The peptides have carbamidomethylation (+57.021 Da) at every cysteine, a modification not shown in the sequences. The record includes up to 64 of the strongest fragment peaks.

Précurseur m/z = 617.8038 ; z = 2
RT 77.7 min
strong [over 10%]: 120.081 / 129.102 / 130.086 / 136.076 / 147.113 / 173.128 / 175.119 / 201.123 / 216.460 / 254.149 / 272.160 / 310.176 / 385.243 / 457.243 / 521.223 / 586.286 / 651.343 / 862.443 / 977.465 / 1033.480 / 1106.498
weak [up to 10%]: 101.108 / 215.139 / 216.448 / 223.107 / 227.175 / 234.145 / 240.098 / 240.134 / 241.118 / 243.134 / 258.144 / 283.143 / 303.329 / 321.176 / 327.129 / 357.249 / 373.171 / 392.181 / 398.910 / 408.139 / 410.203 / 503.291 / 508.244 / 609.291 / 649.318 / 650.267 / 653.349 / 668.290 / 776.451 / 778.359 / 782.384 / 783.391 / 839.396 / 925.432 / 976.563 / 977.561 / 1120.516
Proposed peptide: KEDYLEFYK [very strong]
Molecular formula: C59H83N11O18 | Calculated monoisotopic mass: 1233.5918 Da | Precursor mass error: +1.0 ppm | Cleavages seen: 7 of 8 | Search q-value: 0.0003 | Observed mass: 1233.593 Da | Residues whose order the peaks leave open: Y4-L5
Annotation:
  101.11 a1
  120.08 immonium F
  129.10 y1-H2O
  130.09 y1-NH3
  136.08 immonium Y
  147.11 y1
  215.14 int LE-CO
  240.13 b2-H2O
  241.12 b2-NH3
  243.13 int LE
  258.14 b2
  310.18 y2
  373.17 b3
  392.18 int DYL
  408.14 int EDY
  457.24 y3
  521.22 int EDYL
  586.29 y4
  609.29 precursor-NH3++
  649.32 b5
  778.36 b6
  862.44 y6
  925.43 b7
  977.47 y7
  1106.50 y8

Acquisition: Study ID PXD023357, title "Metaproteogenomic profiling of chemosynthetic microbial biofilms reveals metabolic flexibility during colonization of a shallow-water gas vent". Recorded for this sample: organism: microbial mat metagenome (Epsilon- and Gammaproteobacteria); material: filamentous microbial biofilm; setting: shallow-water marine gas vent, about 3 m depth; extract: total protein, Laemmli buffer and urea, in-gel trypsin digest; method: label-free nanoLC-MS/MS, C18, Q Exactive HF, data-dependent acquisition. Digestion: trypsin.